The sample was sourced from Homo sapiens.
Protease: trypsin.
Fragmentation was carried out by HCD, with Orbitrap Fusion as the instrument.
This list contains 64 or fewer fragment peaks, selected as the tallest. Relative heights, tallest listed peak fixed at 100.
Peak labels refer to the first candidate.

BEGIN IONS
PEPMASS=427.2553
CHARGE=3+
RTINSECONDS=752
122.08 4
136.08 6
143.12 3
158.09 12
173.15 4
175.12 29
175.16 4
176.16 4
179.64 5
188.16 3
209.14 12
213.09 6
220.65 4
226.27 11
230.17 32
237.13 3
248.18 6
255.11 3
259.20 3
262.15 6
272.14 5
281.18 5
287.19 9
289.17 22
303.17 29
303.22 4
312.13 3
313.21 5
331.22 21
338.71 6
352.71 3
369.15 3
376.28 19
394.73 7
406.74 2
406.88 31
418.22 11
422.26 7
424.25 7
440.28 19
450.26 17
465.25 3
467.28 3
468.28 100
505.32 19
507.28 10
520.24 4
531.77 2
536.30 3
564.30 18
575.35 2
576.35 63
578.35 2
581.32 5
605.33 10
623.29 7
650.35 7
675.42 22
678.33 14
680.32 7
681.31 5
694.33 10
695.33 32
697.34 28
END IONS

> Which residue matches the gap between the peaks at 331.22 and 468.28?
gap=137.06; residue=histidine (H); residue mass=137.06

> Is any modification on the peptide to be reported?
Yes - a TMT 6/10/11-plex tag on the N-terminus and a TMT 6/10/11-plex tag on K7.

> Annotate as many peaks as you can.
y1 (376.28), y2 (505.32), y3 (576.35), y4 (675.42), y5++ (406.74), b1 (331.22), b2 (468.28), b3 (605.33), b3++ (303.17), b4++ (352.71), b2-H2O (450.26), a1 (303.22), a2 (440.28), int HV-CO (209.14), int HV (237.13), whole tag (230.17)

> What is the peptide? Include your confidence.
(tmt)-THHVAEK(tmt)
Conf.: 0.99

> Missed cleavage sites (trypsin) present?
No missed sites.